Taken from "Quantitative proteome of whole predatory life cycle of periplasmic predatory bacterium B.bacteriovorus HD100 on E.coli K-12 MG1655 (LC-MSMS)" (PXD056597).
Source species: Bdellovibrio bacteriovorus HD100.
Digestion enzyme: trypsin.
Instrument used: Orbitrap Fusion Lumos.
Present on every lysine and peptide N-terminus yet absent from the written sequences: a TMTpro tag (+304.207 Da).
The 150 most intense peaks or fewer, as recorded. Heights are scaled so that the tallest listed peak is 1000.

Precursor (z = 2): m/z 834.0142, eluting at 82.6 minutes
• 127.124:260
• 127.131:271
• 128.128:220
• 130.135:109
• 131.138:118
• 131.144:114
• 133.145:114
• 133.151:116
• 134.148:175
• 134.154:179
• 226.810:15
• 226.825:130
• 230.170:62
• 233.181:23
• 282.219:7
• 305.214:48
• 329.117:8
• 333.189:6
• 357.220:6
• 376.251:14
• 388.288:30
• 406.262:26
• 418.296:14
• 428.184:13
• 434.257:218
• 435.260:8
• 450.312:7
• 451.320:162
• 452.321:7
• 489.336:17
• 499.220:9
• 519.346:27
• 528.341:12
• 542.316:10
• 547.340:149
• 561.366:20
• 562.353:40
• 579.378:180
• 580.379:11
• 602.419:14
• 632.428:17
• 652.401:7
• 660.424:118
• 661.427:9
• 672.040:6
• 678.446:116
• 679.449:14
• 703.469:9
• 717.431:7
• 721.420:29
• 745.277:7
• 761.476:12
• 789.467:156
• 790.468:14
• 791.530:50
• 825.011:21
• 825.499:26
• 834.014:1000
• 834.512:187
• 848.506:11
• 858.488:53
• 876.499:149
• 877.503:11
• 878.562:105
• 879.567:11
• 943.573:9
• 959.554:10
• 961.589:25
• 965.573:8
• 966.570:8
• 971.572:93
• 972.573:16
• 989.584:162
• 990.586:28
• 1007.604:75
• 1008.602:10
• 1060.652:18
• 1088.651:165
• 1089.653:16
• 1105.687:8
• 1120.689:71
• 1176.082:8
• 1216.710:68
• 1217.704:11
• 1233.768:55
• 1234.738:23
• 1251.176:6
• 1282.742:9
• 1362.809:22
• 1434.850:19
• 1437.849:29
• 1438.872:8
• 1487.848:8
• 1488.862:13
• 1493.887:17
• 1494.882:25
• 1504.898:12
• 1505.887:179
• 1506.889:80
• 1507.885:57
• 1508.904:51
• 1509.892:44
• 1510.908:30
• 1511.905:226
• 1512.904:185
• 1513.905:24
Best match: EILESLVQK
Match confidence: confident, 99%
PTMs: only the fixed ones; Elemental formula: C63[13C]14H133N13[15N]4O22; Calculated monoisotopic mass: 1666.0162 Da; Error: -1.4 ppm; Intensity explained: 78%; Backbone bonds with an ion: 8 of 8; From protein: Imidazole glycerol phosphate synthase subunit HisH (hisH, P60597); Protein positions: 63-71; Observed mass: 1666.014 Da; Order not shown by the fragments: none
What each peak is:
tag reporter 127.12
tag reporter 127.13
tag reporter 128.13
tag reporter 130.14
tag reporter 131.14
tag reporter 131.14
tag reporter 133.15
tag reporter 133.15
tag reporter 134.15
tag reporter 134.15
whole tag 305.21
a1 406.26
b1 434.26
b1 iso1 435.26
y1 451.32
y1 iso1 452.32
a2 519.35
b2 547.34
y2-H2O 561.37
y2-NH3 562.35
y2 579.38
y2 iso1 580.38
a3 632.43
b3 660.42
b3 iso1 661.43
y3 678.45
y3 iso1 679.45
a4 761.48
b4 789.47
b4 iso1 790.47
y4 791.53
precursor-H2O++ 825.01
precursor-NH3++ 825.50
precursor++ 834.01
precursor++ iso1 834.51
a5 848.51
b5-H2O 858.49
b5 876.50
b5 iso1 877.50
y5 878.56
y5 iso1 879.57
a6 961.59
b6-H2O 971.57
b6-H2O iso1 972.57
b6 989.58
b6 iso1 990.59
y6 1007.60
y6 iso1 1008.60
a7 1060.65
b7 1088.65
b7 iso1 1089.65
y7 1120.69
b8 1216.71
b8 iso1 1217.70
y8 1233.77